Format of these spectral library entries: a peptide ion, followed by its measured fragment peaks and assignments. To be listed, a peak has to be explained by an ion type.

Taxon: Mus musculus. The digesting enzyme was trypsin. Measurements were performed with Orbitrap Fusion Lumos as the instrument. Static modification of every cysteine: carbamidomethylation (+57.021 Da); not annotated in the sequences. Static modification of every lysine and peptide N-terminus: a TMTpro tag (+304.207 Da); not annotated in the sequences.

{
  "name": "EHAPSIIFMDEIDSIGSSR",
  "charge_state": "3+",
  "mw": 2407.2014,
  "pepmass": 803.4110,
  "MZ": [642.356,404.719,413.724,286.163,606.324,571.319,321.682,434.259,461.262,110.072,1078.501,1357.619,721.350,185.093,834.428,120.081,963.477,470.268,1209.548,1356.615,614.362,280.167,543.323,370.209,167.082,406.206,175.120,526.809,157.097,298.175,945.463,808.434,1470.712,939.524,826.441,1469.711,305.216,519.291,173.130,245.128,245.078,588.316,376.118,158.094,723.376,201.125,233.166,389.183,261.161],
  "int": [100.0,70.0,68.5,61.0,60.3,59.8,49.2,36.5,33.0,32.9,28.9,26.5,25.9,23.8,21.6,21.3,21.3,21.0,20.8,20.6,19.6,15.4,14.6,14.4,13.4,13.4,12.7,11.7,10.4,10.0,9.4,8.6,7.1,6.9,6.8,6.6,6.3,6.3,6.0,5.3,5.3,5.2,5.0,4.9,4.6,4.5,4.3,4.2,3.7],
  "annotation": ["b3","b5-H2O++","b5++","b2++","y6","b2","b3++","b1","b6-H2O++","imm. H","y10","y12 isotope","y7","int PS","y8","imm. F","y9","b6++","y11","y12","a3","int PSI-H2O","a2","b4++","int PS-H2O","y4","y1","b7++","int PS-CO","int PSI","b14++","b5-H2O","y13 isotope","b6","b5","y13","intact tag","y5","int SI-CO","y2-NH3","int DE","y6-H2O","int MDE","y1-NH3","b10++","int SI","int IF-CO","y4-NH3","int IF"]
}
Certainty: 99%

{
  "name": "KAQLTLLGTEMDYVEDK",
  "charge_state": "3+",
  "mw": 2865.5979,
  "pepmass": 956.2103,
  "MZ": [575.878,632.422,451.321,695.391,525.355,468.812,688.962,566.349,794.462,566.872,717.478,623.416,737.522,305.215,136.076,1072.552,1150.754,823.514,768.004,1049.694,936.624,1490.722,808.560,404.781,1376.920,832.527,369.262,1203.597,677.386,1263.823,758.988],
  "int": [100.0,67.4,55.1,55.1,43.1,39.3,31.6,28.3,26.8,24.0,20.0,17.0,16.8,15.8,14.0,12.6,12.2,11.2,9.9,8.9,8.8,8.0,6.8,6.8,5.9,5.9,5.7,5.7,5.4,5.2,5.0],
  "annotation": ["b5++","b6++","y1","y3","b4++","b3++","b7++","y2","y4","b5-H2O++","b8++","b6-H2O++","b1","intact tag","imm. Y","y6","b5","b10-H2O++","b9++","b4","b3","y10","b2","b2++","b7","b10++","b1++","y7","y3-H2O","b6","b9-H2O++"]
}
Certainty: 99%

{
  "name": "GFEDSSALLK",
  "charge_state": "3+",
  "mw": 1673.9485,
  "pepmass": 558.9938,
  "MZ": [451.324,120.082,509.306,564.406,638.348,909.440,305.216,753.381,362.239,822.391,102.056,840.405],
  "int": [100.0,83.1,62.2,61.6,46.8,38.1,27.1,27.0,25.7,20.3,19.0,16.2],
  "annotation": ["y1","imm. F","b2","y2","b3","b6-H2O","intact tag","b4","b1","b5-H2O","imm. E","b5"]
}
Certainty: 99%